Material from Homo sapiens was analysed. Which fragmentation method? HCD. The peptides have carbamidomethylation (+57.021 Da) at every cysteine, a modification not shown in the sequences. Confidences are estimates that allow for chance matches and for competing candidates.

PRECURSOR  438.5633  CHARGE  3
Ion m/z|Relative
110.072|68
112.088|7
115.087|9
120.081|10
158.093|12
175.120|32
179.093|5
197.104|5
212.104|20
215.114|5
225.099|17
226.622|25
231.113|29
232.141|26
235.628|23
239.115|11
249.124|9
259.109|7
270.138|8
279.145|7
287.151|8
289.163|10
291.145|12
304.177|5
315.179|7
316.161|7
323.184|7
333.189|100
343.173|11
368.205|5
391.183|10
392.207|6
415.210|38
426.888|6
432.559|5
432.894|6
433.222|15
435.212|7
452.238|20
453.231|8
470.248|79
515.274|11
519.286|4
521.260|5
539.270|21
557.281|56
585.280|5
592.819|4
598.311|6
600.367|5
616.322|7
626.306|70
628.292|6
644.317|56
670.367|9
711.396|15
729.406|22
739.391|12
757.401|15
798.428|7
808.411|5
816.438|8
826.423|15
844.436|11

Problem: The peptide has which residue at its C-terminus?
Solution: Arginine (R)

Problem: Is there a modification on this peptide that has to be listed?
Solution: No.

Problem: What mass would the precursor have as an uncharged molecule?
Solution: The expression (m/z − 1.00728) × 3 evaluates to 1312.668 Da.

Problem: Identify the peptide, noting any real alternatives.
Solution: EFRPNLSHTGR
Chance of being right: 0.99

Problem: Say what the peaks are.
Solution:
110.07,imm. H
112.09,imm. R-17
120.08,imm. F
158.09,y1-17
175.12,y1
197.10,SH-28 internal
212.10,PN internal
215.11,y2-17
225.10,SH internal
226.62,y4-18^2
232.14,y2
235.63,y4^2
239.12,HT internal
249.12,a2
259.11,b2-18
270.14,y5-18^2
279.15,y5^2
304.18,FR internal
315.18,y3-18
316.16,y3-17
333.19,y3
368.21,RPN internal
415.21,b3-18
432.56,precursor-18^3
432.89,precursor-18^3+i
433.22,b3
452.24,y4-18
470.25,y4
515.27,FRPN internal
519.29,y9^2
539.27,y5-18
557.28,y5
592.82,y10^2
616.32,a5
626.31,b5-18
644.32,b5
670.37,y6
729.41,a6
739.39,b6-18
757.40,b6
816.44,a7
826.42,b7-18
844.44,b7

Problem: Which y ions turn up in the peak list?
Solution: y1, y2, y3, y4, y5, y6, y9 and y10.

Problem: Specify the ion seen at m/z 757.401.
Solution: The peak at m/z 757.401 is b6: the first 6 residues (EFRPNL), charge 1+.

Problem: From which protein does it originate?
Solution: RING-type E3 ubiquitin-protein ligase PPIL2 (PPIL2, Q13356), residues 353 to 363.

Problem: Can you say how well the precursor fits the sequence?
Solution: The deviation from the calculated m/z of 438.5618 is +3.4 ppm.